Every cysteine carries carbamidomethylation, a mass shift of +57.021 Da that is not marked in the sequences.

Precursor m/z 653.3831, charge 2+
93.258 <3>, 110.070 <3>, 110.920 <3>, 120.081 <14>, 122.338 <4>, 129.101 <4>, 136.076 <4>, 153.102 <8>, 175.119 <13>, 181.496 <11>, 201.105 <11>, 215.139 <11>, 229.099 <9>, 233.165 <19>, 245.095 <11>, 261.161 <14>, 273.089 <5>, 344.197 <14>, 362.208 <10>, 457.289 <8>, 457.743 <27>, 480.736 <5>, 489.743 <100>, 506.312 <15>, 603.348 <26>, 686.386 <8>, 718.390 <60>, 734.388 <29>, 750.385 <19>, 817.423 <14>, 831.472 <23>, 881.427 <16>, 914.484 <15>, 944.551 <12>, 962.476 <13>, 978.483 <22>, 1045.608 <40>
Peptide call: FITLLPDAFLR (99%)
PTMs: none; Calculated mass: 1304.7493 Da; Intensity explained: 39%; Cleavages seen: 6 of 10; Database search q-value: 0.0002; Organism: Toxoplasma gondii; Precursor neutral mass: 1304.752 Da
Ions assigned: y1 (175.119), y4 (506.312), y6 (718.390), y7 (831.472), y8 (944.551), y9 (1045.608), b2 (261.161), b3 (362.208), b3-H2O (344.197), b4-H2O (457.289), a2 (233.165), F immonium (120.081)

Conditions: Sample source (organism): Toxoplasma gondii ME49. The study asks how formin 1 (FRM1) in Toxoplasma gondii is positioned at the parasite apex and regulated during the switch from intracellular replication to motility. Proteins bound to beads, likely co-purifying with FRM1, were identified by mass spectrometry; this revealed a complex with a protein methyltransferase. Sample details: strain: ME49; extract: in-gel tryptic digest. Protease for the digest: trypsin. Spectra from Orbitrap Eclipse.